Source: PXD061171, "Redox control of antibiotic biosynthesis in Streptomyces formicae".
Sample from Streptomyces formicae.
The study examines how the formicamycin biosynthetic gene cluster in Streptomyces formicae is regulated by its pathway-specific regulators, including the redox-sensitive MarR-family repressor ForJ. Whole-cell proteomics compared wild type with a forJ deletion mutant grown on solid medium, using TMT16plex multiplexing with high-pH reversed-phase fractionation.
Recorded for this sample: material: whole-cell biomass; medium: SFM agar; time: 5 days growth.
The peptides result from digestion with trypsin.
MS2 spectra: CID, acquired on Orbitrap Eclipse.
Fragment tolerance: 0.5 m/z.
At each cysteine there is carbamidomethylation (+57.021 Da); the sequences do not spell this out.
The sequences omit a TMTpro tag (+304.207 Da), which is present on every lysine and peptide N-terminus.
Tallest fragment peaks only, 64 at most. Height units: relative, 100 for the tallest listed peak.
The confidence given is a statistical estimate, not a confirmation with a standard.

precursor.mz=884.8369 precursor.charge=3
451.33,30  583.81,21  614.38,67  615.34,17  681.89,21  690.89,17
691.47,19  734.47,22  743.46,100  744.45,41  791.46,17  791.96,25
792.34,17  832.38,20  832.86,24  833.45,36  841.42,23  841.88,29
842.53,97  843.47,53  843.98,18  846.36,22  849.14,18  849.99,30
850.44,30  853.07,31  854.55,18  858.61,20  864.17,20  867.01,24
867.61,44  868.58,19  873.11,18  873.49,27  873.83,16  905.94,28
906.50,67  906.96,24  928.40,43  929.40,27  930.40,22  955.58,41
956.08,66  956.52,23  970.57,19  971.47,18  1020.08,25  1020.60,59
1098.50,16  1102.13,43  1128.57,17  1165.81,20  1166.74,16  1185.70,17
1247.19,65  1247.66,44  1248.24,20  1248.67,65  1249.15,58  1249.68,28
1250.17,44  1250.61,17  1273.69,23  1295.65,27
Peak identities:
y1 +K 451.33
y2 +Y 614.38
y3 +E 743.46
y4 +V 842.53
y5 +Q 970.57
y7 +GT 1128.57
y8 +G 1185.70
b9 1165.81
b11++ +SQ 690.89
b12++ +S 734.47
b14++ +GG 791.46
b15++ +T 841.88
b16++ +Q 906.50
b17++ +V 955.58
b18++ +E 1020.08
y2 13C 615.34
y4 13C 843.47
b9 13C 1166.74
Suggested sequence: VRPGAPLAVSQSGGTQVEYK
Estimated confidence: 99%
Lower-ranked matches: none in contention
Modified residues: only the fixed ones; Monoisotopic mass: 2651.4892 Da; Precursor error: -0.1 ppm; Matched intensity: 33%; Cleavages seen: 10 of 19; Protein: Neprosin PEP catalytic domain-containing protein (KY5_7519, A0A291QLY1); Residues: 272-291; Species: Streptomyces formicae; Measured neutral mass: 2651.489 Da